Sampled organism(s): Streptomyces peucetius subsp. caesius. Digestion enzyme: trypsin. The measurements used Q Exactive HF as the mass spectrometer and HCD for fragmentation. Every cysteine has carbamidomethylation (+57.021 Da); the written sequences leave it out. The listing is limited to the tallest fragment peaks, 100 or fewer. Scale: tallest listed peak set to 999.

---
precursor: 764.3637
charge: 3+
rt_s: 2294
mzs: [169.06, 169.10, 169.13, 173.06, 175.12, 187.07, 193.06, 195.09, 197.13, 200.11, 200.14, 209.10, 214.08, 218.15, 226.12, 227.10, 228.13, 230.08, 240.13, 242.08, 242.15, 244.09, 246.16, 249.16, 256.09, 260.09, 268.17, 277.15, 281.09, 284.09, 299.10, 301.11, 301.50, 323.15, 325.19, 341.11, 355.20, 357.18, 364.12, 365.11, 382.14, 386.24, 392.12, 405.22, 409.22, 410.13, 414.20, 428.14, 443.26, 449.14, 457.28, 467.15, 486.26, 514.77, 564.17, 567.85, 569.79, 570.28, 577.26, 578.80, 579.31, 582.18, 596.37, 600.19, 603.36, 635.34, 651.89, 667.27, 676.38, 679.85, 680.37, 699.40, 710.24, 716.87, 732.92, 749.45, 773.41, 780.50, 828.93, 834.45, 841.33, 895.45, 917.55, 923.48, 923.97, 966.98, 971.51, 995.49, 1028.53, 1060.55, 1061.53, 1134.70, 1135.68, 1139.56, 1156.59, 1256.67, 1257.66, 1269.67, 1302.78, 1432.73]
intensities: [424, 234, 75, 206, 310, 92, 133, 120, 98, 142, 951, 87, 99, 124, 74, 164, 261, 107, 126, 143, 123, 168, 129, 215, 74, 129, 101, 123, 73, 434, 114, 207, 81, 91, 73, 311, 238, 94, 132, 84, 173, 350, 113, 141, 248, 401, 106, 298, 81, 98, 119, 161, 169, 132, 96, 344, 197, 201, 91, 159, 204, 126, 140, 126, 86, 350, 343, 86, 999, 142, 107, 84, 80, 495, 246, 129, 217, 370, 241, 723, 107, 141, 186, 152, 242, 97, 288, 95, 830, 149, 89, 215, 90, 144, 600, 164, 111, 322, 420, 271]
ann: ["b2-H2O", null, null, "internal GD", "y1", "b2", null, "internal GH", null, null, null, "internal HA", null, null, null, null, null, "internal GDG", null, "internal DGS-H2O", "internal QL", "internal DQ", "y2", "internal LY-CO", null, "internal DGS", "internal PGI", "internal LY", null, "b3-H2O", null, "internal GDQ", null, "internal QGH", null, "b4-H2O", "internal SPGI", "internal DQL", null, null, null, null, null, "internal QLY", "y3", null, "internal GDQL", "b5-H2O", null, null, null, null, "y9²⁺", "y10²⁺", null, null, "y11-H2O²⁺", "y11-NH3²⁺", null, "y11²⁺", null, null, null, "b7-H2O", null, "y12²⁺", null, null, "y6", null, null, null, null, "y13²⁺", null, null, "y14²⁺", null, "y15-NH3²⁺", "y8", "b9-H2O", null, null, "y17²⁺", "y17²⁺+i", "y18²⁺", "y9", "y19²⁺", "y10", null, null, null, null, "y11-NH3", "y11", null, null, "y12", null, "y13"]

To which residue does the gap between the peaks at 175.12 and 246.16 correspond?
Gap 71.04: alanine (A), residue mass 71.04.

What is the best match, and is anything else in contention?
EGDGSGDQLYIQGHASPGIYAR (confidence 0.99)

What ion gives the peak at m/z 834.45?
Identity of m/z 834.45: y8 - the last 8 residues (ASPGIYAR), charge 1+.

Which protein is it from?
Pyruvate dehydrogenase E1 component (aceE, A0ABY6I4F2), residues 136 to 157.

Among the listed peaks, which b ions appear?
b2.

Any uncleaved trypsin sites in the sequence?
The peptide contains none.